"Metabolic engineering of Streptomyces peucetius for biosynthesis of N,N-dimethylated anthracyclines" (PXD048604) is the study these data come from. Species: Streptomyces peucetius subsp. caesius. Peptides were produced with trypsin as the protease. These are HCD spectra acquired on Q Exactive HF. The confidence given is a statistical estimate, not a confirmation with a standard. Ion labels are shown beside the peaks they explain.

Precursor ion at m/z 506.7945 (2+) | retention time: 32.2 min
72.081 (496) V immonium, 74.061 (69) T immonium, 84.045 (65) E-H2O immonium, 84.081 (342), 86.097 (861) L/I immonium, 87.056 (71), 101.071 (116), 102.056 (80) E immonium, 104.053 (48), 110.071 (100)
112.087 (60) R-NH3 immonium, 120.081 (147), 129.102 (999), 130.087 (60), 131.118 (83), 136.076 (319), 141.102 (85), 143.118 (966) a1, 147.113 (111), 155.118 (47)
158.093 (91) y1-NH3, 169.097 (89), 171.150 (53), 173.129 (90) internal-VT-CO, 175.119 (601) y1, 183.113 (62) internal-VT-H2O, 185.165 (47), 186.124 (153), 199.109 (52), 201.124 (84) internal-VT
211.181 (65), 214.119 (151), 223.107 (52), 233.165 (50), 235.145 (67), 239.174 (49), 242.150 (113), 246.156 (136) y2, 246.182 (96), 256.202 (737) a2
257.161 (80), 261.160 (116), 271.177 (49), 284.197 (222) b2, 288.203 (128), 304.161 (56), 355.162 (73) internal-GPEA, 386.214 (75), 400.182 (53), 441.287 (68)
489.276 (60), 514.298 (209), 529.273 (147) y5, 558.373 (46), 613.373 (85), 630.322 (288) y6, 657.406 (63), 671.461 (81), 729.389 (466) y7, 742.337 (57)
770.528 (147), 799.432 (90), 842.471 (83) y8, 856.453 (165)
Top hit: [+57.0215]-LLVTGPEAR (80%)
Measured neutral mass: 1011.574 Da